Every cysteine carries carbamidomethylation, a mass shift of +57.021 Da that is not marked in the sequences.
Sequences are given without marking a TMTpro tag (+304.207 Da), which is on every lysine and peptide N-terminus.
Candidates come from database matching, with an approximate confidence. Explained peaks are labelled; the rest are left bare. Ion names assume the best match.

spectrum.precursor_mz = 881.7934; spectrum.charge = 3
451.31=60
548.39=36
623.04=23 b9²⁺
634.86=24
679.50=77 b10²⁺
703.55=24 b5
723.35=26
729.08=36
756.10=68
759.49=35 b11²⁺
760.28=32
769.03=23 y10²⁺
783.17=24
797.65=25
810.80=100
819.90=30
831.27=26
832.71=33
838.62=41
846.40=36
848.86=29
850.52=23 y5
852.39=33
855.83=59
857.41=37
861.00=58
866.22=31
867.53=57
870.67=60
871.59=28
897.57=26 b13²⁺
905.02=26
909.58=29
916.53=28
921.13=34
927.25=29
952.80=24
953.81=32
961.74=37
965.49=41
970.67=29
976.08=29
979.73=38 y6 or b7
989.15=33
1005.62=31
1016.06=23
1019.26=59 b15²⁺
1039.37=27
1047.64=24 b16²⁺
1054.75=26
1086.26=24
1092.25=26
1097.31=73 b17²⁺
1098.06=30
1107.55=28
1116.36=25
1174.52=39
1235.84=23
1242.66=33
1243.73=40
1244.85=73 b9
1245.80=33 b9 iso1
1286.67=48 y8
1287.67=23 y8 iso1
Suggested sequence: ANAAAYLQHLCFENEGVK
Assignment confidence: 99%
Theoretical neutral mass: 2642.3772 Da
Matched intensity: 26%
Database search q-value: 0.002
From protein: Splicing regulator ARVCF (ARVCF, O00192)
Residues: 376-393
Precursor neutral mass: 2642.358 Da
Order taken from the database: A1-A5, Y6-Q8, F12-E13, N14-E15

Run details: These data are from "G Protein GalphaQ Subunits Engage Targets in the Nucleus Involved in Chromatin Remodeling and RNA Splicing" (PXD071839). Source organism: Homo sapiens. The sample: strain: HEK293A; material: cells; extract: streptavidin pulldown of biotinylated proteins; multiplexed conditions: Galphaq(Q209L)-TurboID, Galphaq(wild type)-TurboID, TurboID-CaaX control. Proteins were cut into peptides with trypsin. Tandem mass spectra were obtained on Orbitrap Fusion by means of CID fragmentation. Fragment tolerance: 0.5 m/z.